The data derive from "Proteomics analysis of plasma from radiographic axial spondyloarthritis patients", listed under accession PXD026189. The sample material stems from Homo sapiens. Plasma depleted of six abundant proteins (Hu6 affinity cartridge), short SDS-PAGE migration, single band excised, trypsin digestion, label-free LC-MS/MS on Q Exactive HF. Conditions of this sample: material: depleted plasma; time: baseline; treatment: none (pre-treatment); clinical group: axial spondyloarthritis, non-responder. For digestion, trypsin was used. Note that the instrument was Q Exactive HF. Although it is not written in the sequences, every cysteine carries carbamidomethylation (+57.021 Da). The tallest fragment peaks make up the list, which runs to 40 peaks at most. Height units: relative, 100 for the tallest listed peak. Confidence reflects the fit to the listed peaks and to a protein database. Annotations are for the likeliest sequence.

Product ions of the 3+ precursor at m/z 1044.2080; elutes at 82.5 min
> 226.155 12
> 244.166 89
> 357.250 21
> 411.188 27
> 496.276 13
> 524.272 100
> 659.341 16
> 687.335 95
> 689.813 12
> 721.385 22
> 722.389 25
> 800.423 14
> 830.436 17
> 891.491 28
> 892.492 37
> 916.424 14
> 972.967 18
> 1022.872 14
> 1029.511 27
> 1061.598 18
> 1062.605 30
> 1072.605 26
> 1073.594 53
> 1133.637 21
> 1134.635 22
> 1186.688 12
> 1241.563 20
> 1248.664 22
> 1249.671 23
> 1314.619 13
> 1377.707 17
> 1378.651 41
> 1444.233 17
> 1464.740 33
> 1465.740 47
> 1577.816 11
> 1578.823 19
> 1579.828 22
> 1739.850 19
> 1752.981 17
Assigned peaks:
| m/z | ion |
|---|---|
| 244.17 | y2 +PK |
| 1073.59 | y9 |
| 1186.69 | y10 +I |
| 1752.98 | y15 |
| 1241.56 | b10 |
| 689.81 | b11++ +H |
| 916.42 | b15++ |
| 972.97 | b16++ +L |
| 1029.51 | b17++ +I |
| 1444.23 | b24++ |
| 226.16 | y2-H2O |
| 1314.62 | b11-CH4SO |
| 1377.71 | b23-H2O++ |
| 1022.87 | p-CH4SO+++ |
Peptide: FRVVSM[Oxidation]DENFHPLNELIPLVYIQ[Deamidated]DPK - low